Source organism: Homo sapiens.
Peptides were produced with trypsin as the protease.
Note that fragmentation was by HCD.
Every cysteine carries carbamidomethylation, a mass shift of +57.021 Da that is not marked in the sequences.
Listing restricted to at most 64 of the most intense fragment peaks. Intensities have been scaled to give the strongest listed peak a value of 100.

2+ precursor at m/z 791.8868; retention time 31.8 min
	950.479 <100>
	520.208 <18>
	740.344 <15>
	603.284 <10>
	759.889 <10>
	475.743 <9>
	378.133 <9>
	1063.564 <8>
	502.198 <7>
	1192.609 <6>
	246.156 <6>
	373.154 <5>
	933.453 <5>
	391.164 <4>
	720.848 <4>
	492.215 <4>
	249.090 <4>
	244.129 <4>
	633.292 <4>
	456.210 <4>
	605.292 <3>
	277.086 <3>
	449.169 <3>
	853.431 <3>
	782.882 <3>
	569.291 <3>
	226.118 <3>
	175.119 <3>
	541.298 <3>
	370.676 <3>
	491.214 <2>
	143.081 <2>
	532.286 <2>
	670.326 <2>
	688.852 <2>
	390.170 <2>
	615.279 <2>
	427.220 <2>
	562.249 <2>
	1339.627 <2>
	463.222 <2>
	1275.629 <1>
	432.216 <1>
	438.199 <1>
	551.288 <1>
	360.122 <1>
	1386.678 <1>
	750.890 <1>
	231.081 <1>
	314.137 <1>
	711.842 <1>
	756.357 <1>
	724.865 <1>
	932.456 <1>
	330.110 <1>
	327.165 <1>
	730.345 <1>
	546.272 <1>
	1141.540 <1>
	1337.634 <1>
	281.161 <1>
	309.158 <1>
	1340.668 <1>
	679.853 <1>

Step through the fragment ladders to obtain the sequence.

The 2+ precursor at m/z 791.8868 corresponds to a neutral mass of 1581.759 Da.

y ladder as read from the C-terminus, with water plus a proton (19.018) as the base:
y1 175.119: +156.101 = R
y2 246.156: +71.037 = A
y 432.216: +186.060 = possibly W, or A + D, or E + G (order not shown)
y 603.284: +171.068 = possibly G + N (order not shown)
y 740.344: +137.060 = H
y 853.431: +113.087 = L/I
y 950.479: +97.048 = P
y 1063.564: +113.085 = L/I
y 1192.609: +129.045 = E
Last y ion to MH+: 390.16 = a stretch of undetermined residues

The b series is read from the N-terminus and starts from a proton (1.007):
b2 143.081: +142.074 = a mass that would fit A + A
b3 244.129: +101.048 = T
b4 391.164: +147.035 = M(+15.99)
b5 520.208: +129.044 = E
b6 633.292: +113.084 = L/I
b7 730.345: +97.053 = P

These steps get as far as {142.074}TM(ox)ELPLH{171.068}{186.060}AR, leaving the gaps open. Leu and Ile weigh the same, so both are written L.

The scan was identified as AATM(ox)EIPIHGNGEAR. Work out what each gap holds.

Gap 142.074 -> AA (142.074)
Gap 171.068 -> GN (171.064)
Gap 186.060 -> GE (186.064)
The peptide's calculated mass is 1581.757 Da.

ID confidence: firm, 99%
What each peak is: 143.081 b2, 175.119 y1, 226.118 b3-18, 231.081 int. TM(ox)-18, 244.129 b3, 246.156 y2, 249.090 int. TM(ox), 277.086 int. M(ox)E, 327.165 b4-64, 360.122 int. TM(ox)E-18, 370.676 y7^2, 373.154 b4-18, 378.133 int. TM(ox)E, 390.170 int. M(ox)EI, 391.164 b4, 427.220 y8^2, 432.216 y4, 449.169 int. ATM(ox)E, 456.210 b5-64, 475.743 y9^2, 491.214 int. TM(ox)EI, 492.215 a5, 502.198 b5-18, 520.208 b5, 532.286 y10^2, 569.291 b6-64, 603.284 y6, 605.292 a6, 615.279 b6-18, 633.292 b6, 670.326 y12^2, 688.852 y13-64^2, 711.842 y13-18^2, 720.848 y13^2, 730.345 b7, 740.344 y7, 759.889 precursor-64^2, 782.882 precursor-18^2, 853.431 y8, 933.453 y9-17, 950.479 y9, 1063.564 y10, 1192.609 y11